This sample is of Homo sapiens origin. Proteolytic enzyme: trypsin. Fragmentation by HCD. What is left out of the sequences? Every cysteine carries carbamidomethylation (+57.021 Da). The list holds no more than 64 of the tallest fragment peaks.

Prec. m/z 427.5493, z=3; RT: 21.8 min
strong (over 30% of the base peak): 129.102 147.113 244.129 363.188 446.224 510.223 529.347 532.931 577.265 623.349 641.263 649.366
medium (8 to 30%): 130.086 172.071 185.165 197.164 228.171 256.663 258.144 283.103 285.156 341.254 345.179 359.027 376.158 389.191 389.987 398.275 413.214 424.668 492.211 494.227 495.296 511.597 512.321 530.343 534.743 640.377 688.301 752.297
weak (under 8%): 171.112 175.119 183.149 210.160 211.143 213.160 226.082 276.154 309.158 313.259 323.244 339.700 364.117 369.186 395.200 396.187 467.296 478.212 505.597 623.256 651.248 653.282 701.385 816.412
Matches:
  KVLGNQMM(ox)SEK | 0.90
  KVLGNQM(ox)MSEK | 0.10
These differ only in where the modification sits.
Precursor mass error: -0.3 ppm
Matched intensity: 68%
Bonds covered: 9 of 10
Source protein: Rho GTPase-activating protein 19 (ARHGAP19, Q14CB8)
Position in protein: 430-440
Organism: Homo sapiens
Residues the ladder does not order: K1-V2
Identified fragments for the first candidate: 147.113 [y1], 276.154 [y2], 363.188 [y3], 510.223 [y4], 641.263 [y5], 228.171 [b2], 341.254 [b3], 398.275 [b4], 512.321 [b5], 256.663 [b5++], 640.377 [b6], 129.102 [y1-H2O], 130.086 [y1-NH3], 258.144 [y2-H2O], 345.179 [y3-H2O], 446.224 [y4-CH4SO], 492.211 [y4-H2O], 577.265 [y5-CH4SO], 623.256 [y5-H2O], 752.297 [y6-NH3], 376.158 [y6-H2O++], 210.160 [b2-H2O], 211.143 [b2-NH3], 323.244 [b3-H2O], 495.296 [b5-NH3], 623.349 [b6-NH3], 313.259 [a3], 171.112 [LG internal], 172.071 [GN internal], 185.165 [VL-CO internal], 213.160 [VL internal], 285.156 [LGN internal], 364.117 [M(ox)SE internal], 413.214 [LGNQ internal]